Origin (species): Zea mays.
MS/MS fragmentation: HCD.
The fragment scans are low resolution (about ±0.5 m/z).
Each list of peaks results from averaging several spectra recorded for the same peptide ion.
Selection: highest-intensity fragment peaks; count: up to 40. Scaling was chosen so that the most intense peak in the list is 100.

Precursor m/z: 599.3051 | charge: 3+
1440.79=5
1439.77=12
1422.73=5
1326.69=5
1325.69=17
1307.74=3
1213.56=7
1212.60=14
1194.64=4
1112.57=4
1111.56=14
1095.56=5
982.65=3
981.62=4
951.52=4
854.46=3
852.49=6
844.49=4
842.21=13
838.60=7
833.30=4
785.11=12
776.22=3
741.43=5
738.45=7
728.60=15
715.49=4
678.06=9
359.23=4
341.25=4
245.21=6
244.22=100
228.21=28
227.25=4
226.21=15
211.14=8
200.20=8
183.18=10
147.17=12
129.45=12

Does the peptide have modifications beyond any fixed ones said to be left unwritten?
Modified: yes (carbamidomethylation on C5).

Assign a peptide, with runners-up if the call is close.
INLTC[Carbamidomethyl]VNHETGVVDPK
Reliability: near certain, 99%

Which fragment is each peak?
244.22 (y2), 228.21 (b2), 226.21 (y2-H2O), 728.60 (y13²⁺), 842.21 (y15²⁺), 785.11 (y14²⁺), 147.17 (y1), 678.06 (y12²⁺), 200.20 (a2), 211.14 (b2-NH3), 1095.56 (y10), 981.62 (y9), 715.49 (y7), 844.49 (y8), 359.23 (y3), 1194.64 (y11), 982.65 (y9 iso1)

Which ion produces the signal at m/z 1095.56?
The identity of the m/z 1095.56 peak is y10: the last 10 residues (NHETGVVDPK), charge 1+.

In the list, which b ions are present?
b2.

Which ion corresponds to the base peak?
m/z 244.22 is y2: the last 2 residues (PK), charge 1+.

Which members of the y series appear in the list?
y1, y2, y3, y7, y8, y9, y10, y11, y12, y13, y14 and y15.